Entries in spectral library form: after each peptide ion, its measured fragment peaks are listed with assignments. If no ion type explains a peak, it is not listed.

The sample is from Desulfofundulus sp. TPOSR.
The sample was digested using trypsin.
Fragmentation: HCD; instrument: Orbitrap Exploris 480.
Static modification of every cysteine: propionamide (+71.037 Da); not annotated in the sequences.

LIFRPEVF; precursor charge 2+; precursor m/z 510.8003
120.082 30 imm(F)
166.087 18 y(1)
199.181 54 a(2)
227.177 14 b(2)
265.158 4 y(2)
304.177 5 int(FR)
378.730 4 b(6)²⁺
491.251 5 y(4)
530.274 7 int(FRPE)
629.343 12 y(5)-H2O
630.334 5 y(5)-NH3
647.351 12 y(5)
756.446 37 b(6)
794.422 100 y(6)
827.521 6 a(7)
855.512 9 b(7)
907.507 22 y(7)
Match confidence: 0.99

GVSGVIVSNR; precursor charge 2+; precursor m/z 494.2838
129.103 100 a(2)
157.098 18 b(2)
175.120 16 y(1)
226.120 7 b(3)-H2O
244.132 12 b(3)
301.150 10 b(4)
376.197 14 y(3)
400.220 7 b(5)
475.265 37 y(4)
485.763 18 parent-NH3²⁺
588.347 60 y(5)
687.417 10 y(6)
744.444 28 y(7)
831.471 50 y(8)
Match confidence: 0.99